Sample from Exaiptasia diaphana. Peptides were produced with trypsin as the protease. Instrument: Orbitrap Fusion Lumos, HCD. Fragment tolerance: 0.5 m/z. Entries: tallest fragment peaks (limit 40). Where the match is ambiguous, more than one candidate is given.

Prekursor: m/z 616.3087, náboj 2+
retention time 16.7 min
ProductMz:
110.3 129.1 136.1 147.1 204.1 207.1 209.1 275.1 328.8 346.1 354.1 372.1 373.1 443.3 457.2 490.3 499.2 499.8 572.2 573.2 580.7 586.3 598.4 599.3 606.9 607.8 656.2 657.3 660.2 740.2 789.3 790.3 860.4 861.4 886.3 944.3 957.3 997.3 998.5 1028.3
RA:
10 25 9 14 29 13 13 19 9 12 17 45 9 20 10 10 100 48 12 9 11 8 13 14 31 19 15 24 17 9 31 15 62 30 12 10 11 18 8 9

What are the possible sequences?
{"AYHAESVQAAGK": 0.99}

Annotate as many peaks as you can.
136.1 -> immonium Y, 147.1 -> y1, 204.1 -> y2, 207.1 -> a2, 275.1 -> y3, 346.1 -> y4, 354.1 -> b3-H2O, 372.1 -> b3, 373.1 -> b3 iso1, 457.2 -> y5-NH3, 499.2 -> y10^2, 572.2 -> b5, 580.7 -> y11^2, 606.9 -> parent-H2O^2, 660.2 -> y7, 740.2 -> b7-H2O, 789.3 -> y8, 790.3 -> y8 iso1, 860.4 -> y9, 861.4 -> y9 iso1, 886.3 -> b8, 957.3 -> b9, 997.3 -> y10, 998.5 -> y10 iso1, 1028.3 -> b10

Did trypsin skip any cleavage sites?
None.

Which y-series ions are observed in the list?
y1, y2, y3, y4, y7, y8, y9, y10 and y11.